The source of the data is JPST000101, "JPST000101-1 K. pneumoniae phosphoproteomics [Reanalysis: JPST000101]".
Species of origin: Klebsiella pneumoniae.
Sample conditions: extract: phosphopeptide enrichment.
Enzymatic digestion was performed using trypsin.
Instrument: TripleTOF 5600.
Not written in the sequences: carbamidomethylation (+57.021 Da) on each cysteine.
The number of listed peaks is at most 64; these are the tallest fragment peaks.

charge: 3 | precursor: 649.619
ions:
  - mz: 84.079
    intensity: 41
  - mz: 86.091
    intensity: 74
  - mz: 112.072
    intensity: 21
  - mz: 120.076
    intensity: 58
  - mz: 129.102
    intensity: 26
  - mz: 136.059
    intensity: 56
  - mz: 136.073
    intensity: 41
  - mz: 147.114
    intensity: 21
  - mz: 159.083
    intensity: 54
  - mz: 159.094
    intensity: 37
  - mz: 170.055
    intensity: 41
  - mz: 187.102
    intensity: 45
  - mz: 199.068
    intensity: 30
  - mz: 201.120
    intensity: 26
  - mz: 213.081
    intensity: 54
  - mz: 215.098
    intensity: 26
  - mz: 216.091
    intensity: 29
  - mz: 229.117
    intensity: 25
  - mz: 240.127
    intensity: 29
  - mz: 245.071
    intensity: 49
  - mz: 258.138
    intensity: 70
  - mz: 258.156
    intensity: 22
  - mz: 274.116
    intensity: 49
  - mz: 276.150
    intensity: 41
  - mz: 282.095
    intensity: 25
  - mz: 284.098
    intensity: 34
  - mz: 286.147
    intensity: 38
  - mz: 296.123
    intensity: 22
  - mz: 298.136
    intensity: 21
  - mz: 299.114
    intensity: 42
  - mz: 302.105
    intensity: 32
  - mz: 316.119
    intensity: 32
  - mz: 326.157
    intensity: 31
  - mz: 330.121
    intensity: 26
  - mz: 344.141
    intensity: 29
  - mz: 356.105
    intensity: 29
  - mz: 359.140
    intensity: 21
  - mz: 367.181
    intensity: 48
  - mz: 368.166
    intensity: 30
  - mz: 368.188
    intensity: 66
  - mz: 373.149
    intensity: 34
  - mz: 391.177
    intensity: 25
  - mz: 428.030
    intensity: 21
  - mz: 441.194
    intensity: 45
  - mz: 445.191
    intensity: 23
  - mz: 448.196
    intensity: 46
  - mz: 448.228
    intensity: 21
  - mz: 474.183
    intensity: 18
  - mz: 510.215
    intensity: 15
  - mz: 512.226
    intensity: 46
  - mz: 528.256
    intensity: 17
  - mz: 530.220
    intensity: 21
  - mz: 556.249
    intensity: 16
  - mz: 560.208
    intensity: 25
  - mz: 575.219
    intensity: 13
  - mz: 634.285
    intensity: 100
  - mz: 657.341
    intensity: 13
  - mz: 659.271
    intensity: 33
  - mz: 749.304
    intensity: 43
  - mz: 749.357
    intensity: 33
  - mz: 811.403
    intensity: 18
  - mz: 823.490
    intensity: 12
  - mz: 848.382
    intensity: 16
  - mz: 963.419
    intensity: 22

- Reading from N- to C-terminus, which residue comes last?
  Lysine, symbol K.

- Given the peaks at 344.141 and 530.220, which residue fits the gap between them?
  The step is 186.079; tryptophan (W) has residue mass 186.079 and matches it.

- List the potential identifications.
  EDVWEPDLDVDWGDEK, 0.99

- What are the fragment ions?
  147.114 y1
391.177 y3
448.196 y4
634.285 y5
749.304 y6
848.382 y7
963.419 y8
344.141 b3
530.220 b4
659.271 b5
129.102 y1-H2O
216.091 y4-NH3²⁺
159.094 immonium W

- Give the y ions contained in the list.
  y1, y3, y4, y5, y6, y7 and y8.

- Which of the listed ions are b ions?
  b3, b4 and b5.